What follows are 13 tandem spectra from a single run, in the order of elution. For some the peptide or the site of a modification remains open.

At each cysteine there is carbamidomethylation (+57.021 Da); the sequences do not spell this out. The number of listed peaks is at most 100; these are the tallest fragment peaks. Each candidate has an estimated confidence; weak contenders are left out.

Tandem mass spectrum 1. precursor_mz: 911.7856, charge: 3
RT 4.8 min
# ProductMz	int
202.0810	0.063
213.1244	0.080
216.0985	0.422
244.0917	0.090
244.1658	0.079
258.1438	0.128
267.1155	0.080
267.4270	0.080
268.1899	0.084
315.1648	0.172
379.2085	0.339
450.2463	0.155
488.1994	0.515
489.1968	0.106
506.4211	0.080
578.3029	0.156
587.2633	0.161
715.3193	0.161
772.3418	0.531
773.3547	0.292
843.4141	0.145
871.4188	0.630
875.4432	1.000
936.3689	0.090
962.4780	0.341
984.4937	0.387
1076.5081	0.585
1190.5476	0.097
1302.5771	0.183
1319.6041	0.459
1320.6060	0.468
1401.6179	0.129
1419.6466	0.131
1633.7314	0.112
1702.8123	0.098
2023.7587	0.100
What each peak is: y3 379.21 | y4 450.25 | y5 578.30 | y8 875.44 | y9 962.48 | y10 1076.51 | y12 1319.60 | y12-NH3 1302.58 | y13-NH3 1401.62 | y12 iso1 1320.61
Call: LSDDIQGVLVFQVNENSPAEQAGFR
Assignment confidence: probable
Alternative assignments: none close
Modified residues: none | Calculated mass: 2732.3406 Da | Bond coverage: 7 of 24 | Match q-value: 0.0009

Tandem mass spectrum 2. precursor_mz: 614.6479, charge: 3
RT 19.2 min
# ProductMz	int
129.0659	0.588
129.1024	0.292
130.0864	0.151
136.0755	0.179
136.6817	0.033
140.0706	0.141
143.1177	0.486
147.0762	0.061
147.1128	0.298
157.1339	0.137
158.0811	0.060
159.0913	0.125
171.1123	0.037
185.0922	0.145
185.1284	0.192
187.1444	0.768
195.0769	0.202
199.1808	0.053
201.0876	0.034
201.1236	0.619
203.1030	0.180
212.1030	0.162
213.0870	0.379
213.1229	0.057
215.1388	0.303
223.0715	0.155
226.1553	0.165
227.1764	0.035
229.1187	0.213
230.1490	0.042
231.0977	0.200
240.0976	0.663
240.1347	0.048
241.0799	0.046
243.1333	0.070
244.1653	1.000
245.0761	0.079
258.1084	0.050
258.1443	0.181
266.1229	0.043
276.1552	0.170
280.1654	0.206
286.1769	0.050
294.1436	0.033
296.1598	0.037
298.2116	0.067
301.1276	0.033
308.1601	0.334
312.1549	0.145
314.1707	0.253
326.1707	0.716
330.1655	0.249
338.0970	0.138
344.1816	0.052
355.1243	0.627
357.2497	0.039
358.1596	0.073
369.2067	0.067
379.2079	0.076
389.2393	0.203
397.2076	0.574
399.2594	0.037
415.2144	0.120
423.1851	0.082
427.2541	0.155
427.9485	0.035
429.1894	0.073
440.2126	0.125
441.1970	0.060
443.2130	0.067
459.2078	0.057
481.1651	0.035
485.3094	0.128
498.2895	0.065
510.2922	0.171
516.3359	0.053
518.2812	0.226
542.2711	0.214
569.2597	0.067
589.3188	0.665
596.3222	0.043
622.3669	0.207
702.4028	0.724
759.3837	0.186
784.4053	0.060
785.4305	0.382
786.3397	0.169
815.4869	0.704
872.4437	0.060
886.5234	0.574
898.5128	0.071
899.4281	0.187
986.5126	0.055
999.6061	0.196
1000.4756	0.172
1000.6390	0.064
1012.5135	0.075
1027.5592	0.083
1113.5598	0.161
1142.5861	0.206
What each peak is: y1 147.11 | y2 244.17 | y3 357.25 | y4 485.31 | y5 622.37 | y6 785.43 | y7 898.51 | y8 1027.56 | y9 1142.59 | b2 258.11 | y1-H2O 129.10 | y1-NH3 130.09 | y2-H2O 226.16 | y13-NH3++ 784.41 | b2-H2O 240.10 | b2-NH3 241.08 | b3-H2O 355.12 | b5-H2O 569.26 | internal DIT-H2O 312.15 | internal DIT 330.17 | internal LDE 358.16 | internal HQI 379.21 | internal YHQ 429.19 | internal TLDE 459.21 | internal IYHQ 542.27 | immonium Y 136.08
Call: EQDITLDEIYHQIPK
Assignment confidence: confident
Alternative assignments: none close
Modified residues: none | Calculated mass: 1840.9207 Da | Bond coverage: 10 of 14 | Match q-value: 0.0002
Likely co-fragmented peptide: ETLALIAEIEK (2+), giving b2 231.10 | y2 276.16 | b3 344.18 | y3 389.24 | y4 518.28 | y5 589.32 | y6 702.40 | y7 815.49 | y8 886.52 | y9 999.61

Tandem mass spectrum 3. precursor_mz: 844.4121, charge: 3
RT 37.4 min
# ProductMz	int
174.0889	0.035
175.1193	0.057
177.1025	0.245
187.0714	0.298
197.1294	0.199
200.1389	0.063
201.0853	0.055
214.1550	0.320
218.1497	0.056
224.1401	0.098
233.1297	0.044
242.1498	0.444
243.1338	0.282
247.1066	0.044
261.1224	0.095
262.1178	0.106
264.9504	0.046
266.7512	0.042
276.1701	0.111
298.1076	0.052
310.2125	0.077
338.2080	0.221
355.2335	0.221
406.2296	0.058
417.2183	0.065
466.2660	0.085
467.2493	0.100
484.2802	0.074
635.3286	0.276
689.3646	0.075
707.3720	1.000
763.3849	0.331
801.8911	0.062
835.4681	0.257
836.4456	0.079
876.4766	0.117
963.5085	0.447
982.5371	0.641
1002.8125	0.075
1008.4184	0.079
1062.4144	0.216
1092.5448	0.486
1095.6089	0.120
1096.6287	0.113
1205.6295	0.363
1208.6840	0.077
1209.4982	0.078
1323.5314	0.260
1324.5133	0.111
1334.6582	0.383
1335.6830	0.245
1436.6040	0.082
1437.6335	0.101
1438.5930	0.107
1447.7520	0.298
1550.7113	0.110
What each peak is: y2 218.15 | y4 406.23 | y7 707.37 | y8 835.47 | y9 982.54 | y10 1095.61 | b2 187.07 | b10 1062.41 | b12 1323.53 | b13 1436.60 | y2-H2O 200.14 | y7-H2O 689.36
Call: DAEGMSDREAFNLIFKPGFSTAK
Assignment confidence: probable
Alternative assignments: none close
Modified residues: none | Calculated mass: 2530.2162 Da | Bond coverage: 9 of 22 | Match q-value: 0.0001

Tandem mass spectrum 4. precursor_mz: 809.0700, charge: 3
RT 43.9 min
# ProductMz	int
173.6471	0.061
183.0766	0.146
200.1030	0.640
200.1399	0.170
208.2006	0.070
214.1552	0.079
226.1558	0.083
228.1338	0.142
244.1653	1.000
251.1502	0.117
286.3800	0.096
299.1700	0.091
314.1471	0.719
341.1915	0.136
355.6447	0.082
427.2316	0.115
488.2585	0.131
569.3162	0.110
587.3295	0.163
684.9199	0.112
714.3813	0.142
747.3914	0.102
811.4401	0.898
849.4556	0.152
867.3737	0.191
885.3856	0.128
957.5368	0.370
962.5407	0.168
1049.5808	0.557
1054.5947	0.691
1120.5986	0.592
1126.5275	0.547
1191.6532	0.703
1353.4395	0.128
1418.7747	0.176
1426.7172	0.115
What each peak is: y2 244.17 | y8 957.54 | y9 1054.59 | b2 251.15 | b8 885.39 | b11 1126.53 | y2-H2O 226.16 | b8-H2O 867.37 | internal PLLQFD 714.38
Call: LHFNNDGSLAGMNPPLLQFDPK
Assignment confidence: probable
Alternative assignments: none close
Modified residues: none | Calculated mass: 2424.1896 Da | Bond coverage: 6 of 21 | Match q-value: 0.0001

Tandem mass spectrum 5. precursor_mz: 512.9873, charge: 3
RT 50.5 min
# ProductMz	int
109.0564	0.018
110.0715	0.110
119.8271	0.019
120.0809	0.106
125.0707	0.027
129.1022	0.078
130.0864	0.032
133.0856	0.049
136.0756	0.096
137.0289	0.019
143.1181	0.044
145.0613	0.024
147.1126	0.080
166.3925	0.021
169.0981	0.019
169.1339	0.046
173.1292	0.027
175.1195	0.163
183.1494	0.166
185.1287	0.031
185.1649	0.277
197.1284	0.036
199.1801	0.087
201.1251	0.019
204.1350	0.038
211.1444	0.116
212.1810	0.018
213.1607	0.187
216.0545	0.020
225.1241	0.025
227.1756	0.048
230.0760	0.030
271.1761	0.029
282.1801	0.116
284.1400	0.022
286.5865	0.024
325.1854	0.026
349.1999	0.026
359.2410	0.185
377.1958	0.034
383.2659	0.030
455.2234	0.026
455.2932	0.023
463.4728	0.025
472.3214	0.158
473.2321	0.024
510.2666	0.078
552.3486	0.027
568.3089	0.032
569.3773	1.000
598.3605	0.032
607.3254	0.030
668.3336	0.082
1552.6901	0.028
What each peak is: y1 175.12 | y3 359.24 | y4 472.32 | y5 569.38 | b2 213.16 | b4 383.27 | y2-NH3 271.18 | y5-NH3 552.35 | a2 185.16 | internal SG 145.06 | internal IS-CO 173.13 | internal IP-CO 183.15 | internal LA 185.13 | internal IS 201.13 | internal IP 211.14 | internal PLA 282.18
Call: LVLGISGASGIPLALR
Assignment confidence: probable
Alternative assignments: none close
Modified residues: none | Calculated mass: 1535.9399 Da | Bond coverage: 6 of 15 | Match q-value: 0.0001

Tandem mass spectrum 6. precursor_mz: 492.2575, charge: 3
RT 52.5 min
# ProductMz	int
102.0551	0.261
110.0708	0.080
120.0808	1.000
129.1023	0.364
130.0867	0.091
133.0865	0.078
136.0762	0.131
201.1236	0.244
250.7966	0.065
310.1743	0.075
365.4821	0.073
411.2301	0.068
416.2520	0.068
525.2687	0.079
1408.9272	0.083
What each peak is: y2 310.17 | y3 411.23 | y4 525.27 | y1-H2O 129.10 | y1-NH3 130.09 | immonium E 102.06 | immonium F 120.08 | immonium Y 136.08
Call: KFDLEGFLNTYK
Assignment confidence: probable
Alternative assignments: none close
Modified residues: none | Calculated mass: 1473.7504 Da | Bond coverage: 3 of 11 | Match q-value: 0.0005

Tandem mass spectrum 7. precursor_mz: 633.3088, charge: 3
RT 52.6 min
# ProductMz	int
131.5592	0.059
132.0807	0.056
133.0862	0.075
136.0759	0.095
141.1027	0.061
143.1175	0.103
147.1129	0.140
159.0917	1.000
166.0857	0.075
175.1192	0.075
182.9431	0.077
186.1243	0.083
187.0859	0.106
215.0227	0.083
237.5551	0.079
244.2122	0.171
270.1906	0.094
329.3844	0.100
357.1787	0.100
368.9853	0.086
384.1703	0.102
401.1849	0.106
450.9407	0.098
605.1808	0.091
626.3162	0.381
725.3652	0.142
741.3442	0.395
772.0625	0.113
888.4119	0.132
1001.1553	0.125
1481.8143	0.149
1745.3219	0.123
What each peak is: y1 147.11 | y6 626.32 | y7 741.34 | y8 888.41 | b3 384.17 | b6 725.37 | internal DVW 401.18 | immonium W 159.09
Call: VM(ox)HILDVWFDSGSTFK
Assignment confidence: probable
Alternative assignments: none close
Modified residues: oxidation on M2 | Calculated mass: 1896.9080 Da | Bond coverage: 6 of 15 | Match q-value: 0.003

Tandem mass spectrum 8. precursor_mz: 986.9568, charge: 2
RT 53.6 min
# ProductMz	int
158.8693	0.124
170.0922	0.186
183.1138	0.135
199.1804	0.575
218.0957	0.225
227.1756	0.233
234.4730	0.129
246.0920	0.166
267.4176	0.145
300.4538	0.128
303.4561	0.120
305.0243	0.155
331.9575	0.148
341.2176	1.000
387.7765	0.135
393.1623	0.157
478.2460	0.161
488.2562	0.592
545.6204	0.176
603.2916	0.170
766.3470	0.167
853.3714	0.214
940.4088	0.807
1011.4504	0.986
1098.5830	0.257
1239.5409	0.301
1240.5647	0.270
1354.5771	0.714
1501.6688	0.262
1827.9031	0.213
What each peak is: y4 488.26 | y5 603.29 | y6 766.35 | y7 853.37 | y8 940.41 | y9 1011.45 | y11 1239.54 | y12 1354.58 | y13 1501.67 | b2 227.18 | b3 341.22 | a2 199.18 | internal NM-CO 218.10 | internal NM 246.09
Call: IINMFDDIASSYDQANR
Assignment confidence: confident
Alternative assignments: none close
Modified residues: none | Calculated mass: 1971.8996 Da | Bond coverage: 11 of 16 | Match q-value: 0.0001

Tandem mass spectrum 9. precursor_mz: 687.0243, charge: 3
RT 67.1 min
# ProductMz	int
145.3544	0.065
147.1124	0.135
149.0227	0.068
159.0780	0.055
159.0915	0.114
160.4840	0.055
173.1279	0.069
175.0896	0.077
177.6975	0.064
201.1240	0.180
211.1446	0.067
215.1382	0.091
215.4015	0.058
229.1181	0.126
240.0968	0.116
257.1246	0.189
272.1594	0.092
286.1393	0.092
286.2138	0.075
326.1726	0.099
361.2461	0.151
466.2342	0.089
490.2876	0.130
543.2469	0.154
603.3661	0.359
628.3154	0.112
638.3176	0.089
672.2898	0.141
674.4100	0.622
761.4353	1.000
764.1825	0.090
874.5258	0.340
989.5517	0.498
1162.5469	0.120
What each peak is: y1 147.11 | y3 361.25 | y4 490.29 | y5 603.37 | y6 674.41 | y7 761.44 | y8 874.53 | y9 989.55 | b2 159.08 | b5 543.25 | b6 672.29 | internal LS-CO 173.13 | internal LS 201.12 | internal TL 215.14 | internal DL 229.12 | internal QQ 257.12 | internal LSA 272.16 | internal LGD 286.14
Call: ASQQQELGDLDLSALETLK
Assignment confidence: confident
Alternative assignments: none close
Modified residues: none | Calculated mass: 2058.0481 Da | Bond coverage: 11 of 18 | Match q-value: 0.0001

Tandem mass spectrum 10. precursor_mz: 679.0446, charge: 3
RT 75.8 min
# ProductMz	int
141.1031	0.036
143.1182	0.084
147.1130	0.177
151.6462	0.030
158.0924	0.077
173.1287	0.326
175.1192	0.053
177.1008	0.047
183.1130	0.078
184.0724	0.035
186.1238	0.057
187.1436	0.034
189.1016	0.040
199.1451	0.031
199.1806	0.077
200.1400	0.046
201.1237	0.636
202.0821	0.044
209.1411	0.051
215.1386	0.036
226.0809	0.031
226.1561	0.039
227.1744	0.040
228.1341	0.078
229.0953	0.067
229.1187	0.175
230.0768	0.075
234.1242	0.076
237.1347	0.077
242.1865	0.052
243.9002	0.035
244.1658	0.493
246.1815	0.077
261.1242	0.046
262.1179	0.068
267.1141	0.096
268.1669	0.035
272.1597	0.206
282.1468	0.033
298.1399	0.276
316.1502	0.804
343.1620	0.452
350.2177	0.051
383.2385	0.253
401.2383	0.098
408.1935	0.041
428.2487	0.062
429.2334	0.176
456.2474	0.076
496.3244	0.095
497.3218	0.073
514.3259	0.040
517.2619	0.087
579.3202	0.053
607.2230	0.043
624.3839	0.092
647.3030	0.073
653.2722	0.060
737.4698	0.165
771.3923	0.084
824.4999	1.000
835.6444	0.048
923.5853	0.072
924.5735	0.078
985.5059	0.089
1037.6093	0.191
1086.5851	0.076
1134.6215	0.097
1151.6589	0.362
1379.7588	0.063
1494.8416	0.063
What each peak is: y1 147.11 | y2 246.18 | y3 383.24 | y4 496.32 | y5 624.38 | y6 737.47 | y7 824.50 | y9 1037.61 | y10 1151.66 | y12 1379.76 | b2 201.12 | b3 316.15 | b4 429.23 | b7 771.39 | y10-NH3 1134.62 | b2-H2O 183.11 | b3-H2O 298.14 | a2 173.13 | a4 401.24 | internal IL-CO 199.18 | internal LN-CO 200.14 | internal ND-CO 202.08 | internal HV-CO 209.14 | internal IL 227.17 | internal LN 228.13 | internal NN 229.10 | internal DI 229.12 | internal ND 230.08 | internal HV 237.13 | internal LND 343.16 | internal LHV 350.22 | internal VSLQ 428.25 | internal DILN 456.25
Call: ISDILNDINNVSLQLHVK
Assignment confidence: confident
Alternative assignments: none close
Modified residues: none | Calculated mass: 2034.1110 Da | Bond coverage: 14 of 17 | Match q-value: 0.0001

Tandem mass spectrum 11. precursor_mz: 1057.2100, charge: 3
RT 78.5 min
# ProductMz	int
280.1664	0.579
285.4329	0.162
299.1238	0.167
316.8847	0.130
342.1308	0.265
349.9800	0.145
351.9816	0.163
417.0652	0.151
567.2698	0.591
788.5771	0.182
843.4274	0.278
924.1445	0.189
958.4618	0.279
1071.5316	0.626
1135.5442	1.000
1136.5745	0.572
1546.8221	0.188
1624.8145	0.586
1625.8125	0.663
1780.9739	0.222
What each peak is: y8 843.43 | y9 958.46 | y10 1071.53 | y15 1624.81 | b5 567.27 | b10 1135.54 | b15-NH3 1625.81 | internal PED 342.13
Call: HCGIVPETQLPVTLPEDIVIDGEGNPLEK
Assignment confidence: possible
Alternative assignments: none close

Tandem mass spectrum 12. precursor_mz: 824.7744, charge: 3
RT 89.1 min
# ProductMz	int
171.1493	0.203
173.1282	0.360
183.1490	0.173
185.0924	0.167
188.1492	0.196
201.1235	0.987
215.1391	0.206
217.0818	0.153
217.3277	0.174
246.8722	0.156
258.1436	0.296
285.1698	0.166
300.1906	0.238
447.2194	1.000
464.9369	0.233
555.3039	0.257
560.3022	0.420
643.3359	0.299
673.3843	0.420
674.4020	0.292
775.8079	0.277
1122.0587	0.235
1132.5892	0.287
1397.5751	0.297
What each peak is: y4 447.22 | y5 560.30 | y6 673.38 | b2 201.12 | b3 300.19 | y2-NH3 258.14 | b6-H2O 555.30 | a2 173.13 | internal TI 215.14
Call: SLVSSVAGTTIDPIDETILIGDQK
Assignment confidence: possible
Alternative assignments: none close

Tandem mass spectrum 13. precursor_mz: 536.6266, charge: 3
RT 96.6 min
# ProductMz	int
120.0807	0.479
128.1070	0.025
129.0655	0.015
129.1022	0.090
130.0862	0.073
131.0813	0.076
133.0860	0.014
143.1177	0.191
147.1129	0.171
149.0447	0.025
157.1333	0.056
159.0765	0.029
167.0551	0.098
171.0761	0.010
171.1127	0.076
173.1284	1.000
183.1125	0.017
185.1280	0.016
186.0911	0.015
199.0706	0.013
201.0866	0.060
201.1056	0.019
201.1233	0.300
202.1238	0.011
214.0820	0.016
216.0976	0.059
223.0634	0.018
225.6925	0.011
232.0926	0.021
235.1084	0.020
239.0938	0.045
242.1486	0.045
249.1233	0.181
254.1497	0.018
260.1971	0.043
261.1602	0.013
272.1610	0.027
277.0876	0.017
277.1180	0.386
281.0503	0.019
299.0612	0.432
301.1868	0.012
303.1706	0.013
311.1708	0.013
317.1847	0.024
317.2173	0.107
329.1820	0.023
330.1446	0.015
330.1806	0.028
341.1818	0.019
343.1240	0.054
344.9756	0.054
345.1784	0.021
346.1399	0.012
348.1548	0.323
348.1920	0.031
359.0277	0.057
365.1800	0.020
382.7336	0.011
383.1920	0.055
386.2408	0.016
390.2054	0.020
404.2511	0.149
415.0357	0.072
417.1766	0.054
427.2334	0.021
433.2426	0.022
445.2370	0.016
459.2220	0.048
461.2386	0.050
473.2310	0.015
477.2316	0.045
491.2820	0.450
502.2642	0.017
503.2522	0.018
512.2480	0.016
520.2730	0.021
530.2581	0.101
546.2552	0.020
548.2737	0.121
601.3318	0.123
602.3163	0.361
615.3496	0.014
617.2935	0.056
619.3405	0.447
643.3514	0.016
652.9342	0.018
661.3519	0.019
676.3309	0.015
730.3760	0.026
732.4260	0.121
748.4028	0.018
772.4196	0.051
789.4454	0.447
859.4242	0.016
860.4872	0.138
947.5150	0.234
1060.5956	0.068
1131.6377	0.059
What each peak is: y1 147.11 | y2 260.20 | y3 317.22 | y4 404.25 | y5 491.28 | y6 619.34 | y7 732.43 | y8 789.45 | y9 860.49 | y10 947.52 | y11 1060.60 | y12 1131.64 | b2 201.12 | b3 348.19 | b4 477.23 | b5 548.27 | b6 661.35 | y1-H2O 129.10 | y1-NH3 130.09 | y4-H2O 386.24 | y6-H2O 601.33 | y6-NH3 602.32 | y8-NH3 772.42 | b2-H2O 183.11 | b3-H2O 330.18 | b4-H2O 459.22 | b5-H2O 530.26 | b6-H2O 643.35 | b7-H2O 730.38 | a2 173.13 | a5 520.27 | internal AG 129.07 | internal SA-CO 131.08 | internal GL-CO 143.12 | internal AL-CO 157.13 | internal SA 159.08 | internal GL 171.11 | internal AL 185.13 | internal EA 201.09 | internal SSG-H2O 214.08 | internal QS 216.10 | internal SSG 232.09 | internal LQ 242.15 | internal FE-CO 249.12 | internal ALS-H2O 254.15 | internal LF 261.16 | internal ALS 272.16 | internal FE 277.12 | internal LQS-H2O 311.17 | internal LQS 329.18 | internal FEA-H2O 330.14 | internal SSGL 345.18 | internal FEA 348.15 | internal LFE 390.21 | internal LFEA 461.24 | immonium F 120.08
Call: SLFEALSAGLQSSGLK
Assignment confidence: confident
Alternative assignments: none close
Modified residues: none | Calculated mass: 1606.8566 Da | Bond coverage: 14 of 15 | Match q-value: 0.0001

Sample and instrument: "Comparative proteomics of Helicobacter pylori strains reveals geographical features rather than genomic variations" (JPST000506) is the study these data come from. Digestion protease: trypsin.